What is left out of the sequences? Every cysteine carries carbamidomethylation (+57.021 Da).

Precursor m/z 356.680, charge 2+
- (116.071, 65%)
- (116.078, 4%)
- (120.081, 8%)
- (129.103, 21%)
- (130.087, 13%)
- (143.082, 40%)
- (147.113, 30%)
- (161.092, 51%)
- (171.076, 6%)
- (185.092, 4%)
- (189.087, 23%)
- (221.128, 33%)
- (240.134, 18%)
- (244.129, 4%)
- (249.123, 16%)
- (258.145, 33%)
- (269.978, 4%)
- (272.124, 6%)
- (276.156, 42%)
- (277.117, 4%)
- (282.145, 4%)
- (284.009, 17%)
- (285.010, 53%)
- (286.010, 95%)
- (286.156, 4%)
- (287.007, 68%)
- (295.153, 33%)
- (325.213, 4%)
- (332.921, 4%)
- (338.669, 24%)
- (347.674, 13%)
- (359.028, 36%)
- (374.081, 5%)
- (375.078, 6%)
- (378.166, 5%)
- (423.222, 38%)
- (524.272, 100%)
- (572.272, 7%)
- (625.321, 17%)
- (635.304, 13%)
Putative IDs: {"STTFEK": "99%"}
Formula: C31H49N7O12
Intensity explained: 42%
Bonds covered: 5 of 5
Source protein: COP9 signalosome complex subunit 1 (GPS1, Q13098)
Organism: Homo sapiens
Observed mass: 711.345 Da
Stretches of unproven order: none
Peak labels: 120.081 = F immonium, 129.103 = y1-H2O, 130.087 = y1-NH3, 147.113 = y1, 161.092 = a2, 171.076 = b2-H2O, 189.087 = b2, 258.145 = y2-H2O, 272.124 = b3-H2O, 276.156 = y2, 347.674 = parent-H2O++, 378.166 = internal-TFE, 423.222 = y3, 524.272 = y4, 625.321 = y5

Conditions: Taxonomy: Homo sapiens. Digest: trypsin. Peptides were fragmented with HCD.